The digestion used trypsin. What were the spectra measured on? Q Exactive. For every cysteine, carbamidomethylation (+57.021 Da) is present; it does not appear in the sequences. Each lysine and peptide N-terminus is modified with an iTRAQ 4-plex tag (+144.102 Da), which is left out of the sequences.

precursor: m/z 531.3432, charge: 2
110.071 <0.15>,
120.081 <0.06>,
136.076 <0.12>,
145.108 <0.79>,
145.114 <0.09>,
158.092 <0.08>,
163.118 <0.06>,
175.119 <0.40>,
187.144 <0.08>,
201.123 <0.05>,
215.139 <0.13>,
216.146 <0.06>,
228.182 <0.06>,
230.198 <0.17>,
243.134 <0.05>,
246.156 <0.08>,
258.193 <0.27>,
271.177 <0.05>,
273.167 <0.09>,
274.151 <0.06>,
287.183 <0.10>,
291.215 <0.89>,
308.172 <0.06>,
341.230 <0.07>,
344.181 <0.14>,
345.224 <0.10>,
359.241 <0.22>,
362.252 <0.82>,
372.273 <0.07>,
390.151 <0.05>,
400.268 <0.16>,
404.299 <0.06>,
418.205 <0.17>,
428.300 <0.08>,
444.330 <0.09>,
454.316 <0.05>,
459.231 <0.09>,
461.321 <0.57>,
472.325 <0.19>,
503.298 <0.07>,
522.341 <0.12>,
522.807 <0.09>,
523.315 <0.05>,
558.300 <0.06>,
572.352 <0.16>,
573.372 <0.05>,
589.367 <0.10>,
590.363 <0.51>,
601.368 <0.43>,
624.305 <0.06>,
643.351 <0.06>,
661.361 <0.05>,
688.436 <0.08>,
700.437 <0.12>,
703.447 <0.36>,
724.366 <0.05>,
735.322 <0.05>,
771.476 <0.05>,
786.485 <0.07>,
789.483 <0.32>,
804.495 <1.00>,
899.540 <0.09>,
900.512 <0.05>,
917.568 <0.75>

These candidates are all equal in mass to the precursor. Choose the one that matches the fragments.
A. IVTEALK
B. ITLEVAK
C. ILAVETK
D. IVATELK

It's B: ITLEVAK.

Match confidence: 99%
Explained peaks:
mz,ion
145.108,tag ion
187.144,internal-TL-28
215.139,internal-TL
230.198,a1
243.134,internal-LE
258.193,b1
291.215,y1
341.230,b2-18
344.181,internal-TLE
345.224,y2-17
359.241,b2
362.252,y2
444.330,a3
454.316,b3-18
461.321,y3
472.325,b3
522.341,p-18^2
572.352,y4-18
573.372,a4
590.363,y4
601.368,b4
700.437,b5
703.447,y5
771.476,b6
786.485,y6-18
804.495,y6